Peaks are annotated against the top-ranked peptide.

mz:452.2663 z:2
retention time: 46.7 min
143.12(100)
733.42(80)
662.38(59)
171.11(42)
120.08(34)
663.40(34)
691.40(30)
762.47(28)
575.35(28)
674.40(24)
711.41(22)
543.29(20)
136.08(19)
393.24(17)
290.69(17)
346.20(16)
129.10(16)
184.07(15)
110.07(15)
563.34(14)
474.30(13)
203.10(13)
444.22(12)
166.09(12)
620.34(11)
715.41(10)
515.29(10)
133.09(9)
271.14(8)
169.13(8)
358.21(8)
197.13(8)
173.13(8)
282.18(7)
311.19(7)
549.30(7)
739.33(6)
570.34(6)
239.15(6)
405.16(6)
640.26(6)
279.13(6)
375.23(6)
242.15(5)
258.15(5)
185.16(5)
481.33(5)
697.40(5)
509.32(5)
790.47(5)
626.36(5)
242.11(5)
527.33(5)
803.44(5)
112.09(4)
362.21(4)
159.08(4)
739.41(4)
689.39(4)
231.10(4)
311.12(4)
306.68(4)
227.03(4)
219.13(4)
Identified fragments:
* 219.13 = y(2)
* 375.23 = y(3)
* 474.30 = y(4)
* 575.35 = y(5)
* 662.38 = y(6)
* 733.42 = y(7)
* 171.11 = b(2)
* 242.15 = b(3)
* 358.21 = y(3)-NH3
* 715.41 = y(7)-H2O
* 143.12 = a(2)
* 112.09 = R-NH3 immonium
Proposed peptides:
#1 GLASTVRSL - 0.99
PTMs: none
Precursor error: -0.5 ppm
Bond coverage: 6 of 8
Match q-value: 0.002
Order not fixed by the main ion series: G1-L2, S8-L9

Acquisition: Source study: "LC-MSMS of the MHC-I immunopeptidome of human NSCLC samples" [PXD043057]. Sample species: Homo sapiens. Recorded for this sample: material: lung tumor tissue; clinical group: non-small cell lung carcinoma; extract: MHC class I immunoprecipitation (W6/32), eluted peptides. No protease digestion was performed before the peptides were measured. MS/MS acquired on orbitrap.